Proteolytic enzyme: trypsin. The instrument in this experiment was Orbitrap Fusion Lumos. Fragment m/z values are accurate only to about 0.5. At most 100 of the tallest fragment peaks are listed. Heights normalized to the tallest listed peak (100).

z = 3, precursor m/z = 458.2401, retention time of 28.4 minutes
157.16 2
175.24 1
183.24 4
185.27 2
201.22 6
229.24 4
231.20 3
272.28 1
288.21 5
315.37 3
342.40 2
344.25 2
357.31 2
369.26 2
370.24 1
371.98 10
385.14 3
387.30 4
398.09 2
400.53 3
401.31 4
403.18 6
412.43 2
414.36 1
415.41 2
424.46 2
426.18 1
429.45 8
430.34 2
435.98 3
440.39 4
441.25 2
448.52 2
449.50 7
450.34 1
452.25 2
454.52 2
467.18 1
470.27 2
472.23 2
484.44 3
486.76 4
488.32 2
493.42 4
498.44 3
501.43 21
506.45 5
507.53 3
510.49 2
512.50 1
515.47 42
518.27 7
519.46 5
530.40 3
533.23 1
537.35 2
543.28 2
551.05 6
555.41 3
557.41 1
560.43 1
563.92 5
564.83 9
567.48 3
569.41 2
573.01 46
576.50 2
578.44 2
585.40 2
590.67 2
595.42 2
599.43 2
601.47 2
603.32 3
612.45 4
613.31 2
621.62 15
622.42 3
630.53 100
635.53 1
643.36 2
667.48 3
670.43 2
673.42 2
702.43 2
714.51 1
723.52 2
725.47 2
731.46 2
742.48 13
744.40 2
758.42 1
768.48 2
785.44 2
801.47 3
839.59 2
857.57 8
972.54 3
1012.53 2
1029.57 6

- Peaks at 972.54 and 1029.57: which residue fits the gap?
  Taking the difference yields 57.03, in agreement with glycine (G), residue mass 57.02.

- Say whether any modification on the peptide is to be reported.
  No modification to report.

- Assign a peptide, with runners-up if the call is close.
  #1 LDDGDDLKNRVL (0.99)

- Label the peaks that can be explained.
  y2 = 231.20, y3 = 387.30, y4 = 501.43, y6 = 742.48, y6++ = 371.98, y7 = 857.57, y7++ = 429.45, y8 = 972.54, y9 = 1029.57, y9++ = 515.47, y10++ = 573.01, y11++ = 630.53, b2 = 229.24, b4 = 401.31, b11++ or y11-H2O++ = 621.62

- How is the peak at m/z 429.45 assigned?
  At m/z 429.45 the ion is y7++, which denotes the last 7 residues (DLKNRVL), charge 2+.